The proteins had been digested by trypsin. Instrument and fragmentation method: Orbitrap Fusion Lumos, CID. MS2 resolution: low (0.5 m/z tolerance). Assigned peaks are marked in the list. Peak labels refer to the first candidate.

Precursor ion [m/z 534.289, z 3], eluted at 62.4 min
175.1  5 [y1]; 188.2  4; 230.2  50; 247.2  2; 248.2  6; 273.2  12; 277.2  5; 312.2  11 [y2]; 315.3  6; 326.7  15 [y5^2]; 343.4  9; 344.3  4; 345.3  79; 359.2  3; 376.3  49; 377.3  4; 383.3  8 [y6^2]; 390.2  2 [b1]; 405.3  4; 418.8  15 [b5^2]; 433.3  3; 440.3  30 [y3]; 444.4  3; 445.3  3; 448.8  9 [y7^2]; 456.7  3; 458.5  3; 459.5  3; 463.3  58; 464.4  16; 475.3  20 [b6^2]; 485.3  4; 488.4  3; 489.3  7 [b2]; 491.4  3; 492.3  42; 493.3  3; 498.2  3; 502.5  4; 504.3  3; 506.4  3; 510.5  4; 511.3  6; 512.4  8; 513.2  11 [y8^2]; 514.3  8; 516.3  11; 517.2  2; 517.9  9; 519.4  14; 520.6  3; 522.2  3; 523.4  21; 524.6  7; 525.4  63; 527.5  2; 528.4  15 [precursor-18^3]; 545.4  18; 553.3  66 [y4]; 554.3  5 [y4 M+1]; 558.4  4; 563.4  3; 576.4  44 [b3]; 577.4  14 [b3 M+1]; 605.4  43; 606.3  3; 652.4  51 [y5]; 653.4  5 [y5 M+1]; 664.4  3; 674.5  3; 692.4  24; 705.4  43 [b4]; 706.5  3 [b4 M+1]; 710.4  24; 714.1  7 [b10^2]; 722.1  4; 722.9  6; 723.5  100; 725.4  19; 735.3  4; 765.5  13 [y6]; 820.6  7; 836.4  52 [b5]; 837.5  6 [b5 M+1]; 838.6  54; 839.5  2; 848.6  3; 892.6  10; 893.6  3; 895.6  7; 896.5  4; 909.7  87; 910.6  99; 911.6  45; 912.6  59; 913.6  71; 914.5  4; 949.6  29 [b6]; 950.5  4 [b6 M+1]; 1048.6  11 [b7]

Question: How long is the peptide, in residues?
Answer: Peptide length = 11 residues.

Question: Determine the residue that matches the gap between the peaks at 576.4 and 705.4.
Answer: A gap of 129.0 fits glutamate (E), residue mass 129.0.

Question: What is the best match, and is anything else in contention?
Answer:
1. (tmt)-C(cam)VSEMLVIQHR (99%)